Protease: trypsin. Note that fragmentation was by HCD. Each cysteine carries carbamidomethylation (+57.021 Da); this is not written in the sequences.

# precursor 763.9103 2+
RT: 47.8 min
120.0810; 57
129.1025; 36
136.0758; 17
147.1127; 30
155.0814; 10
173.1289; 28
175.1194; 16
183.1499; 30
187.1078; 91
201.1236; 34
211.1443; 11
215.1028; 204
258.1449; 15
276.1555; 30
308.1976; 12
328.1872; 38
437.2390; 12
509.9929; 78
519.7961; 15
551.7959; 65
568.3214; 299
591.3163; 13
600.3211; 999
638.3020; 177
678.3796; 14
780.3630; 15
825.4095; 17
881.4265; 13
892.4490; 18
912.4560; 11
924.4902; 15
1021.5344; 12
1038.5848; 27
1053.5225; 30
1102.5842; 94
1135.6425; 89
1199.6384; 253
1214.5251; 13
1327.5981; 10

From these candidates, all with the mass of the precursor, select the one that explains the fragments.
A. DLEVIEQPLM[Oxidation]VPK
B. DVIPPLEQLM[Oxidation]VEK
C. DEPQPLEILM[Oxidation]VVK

Selected: B, DVIPPLEQLM[Oxidation]VEK. Ion matches (b and y): 1 for A, 9 for B and 1 for C.

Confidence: 99%
Fragment assignments:
m/z 129.1025: y1-H2O
m/z 147.1127: y1
m/z 183.1499: int(IP-CO)
m/z 187.1078: a2
m/z 211.1443: int(IP)
m/z 215.1028: b2
m/z 258.1449: y2-H2O
m/z 276.1555: y2
m/z 308.1976: int(IPP)
m/z 328.1872: b3
m/z 437.2390: int(PPLE)
m/z 519.7961: y9-CH4SO++
m/z 551.7959: y9++
m/z 568.3214: y10-CH4SO++
m/z 591.3163: y10-H2O++
m/z 600.3211: y10++
m/z 678.3796: int(PPLEQL)
m/z 892.4490: y7
m/z 1038.5848: y9-CH4SO
m/z 1102.5842: y9
m/z 1135.6425: y10-CH4SO
m/z 1199.6384: y10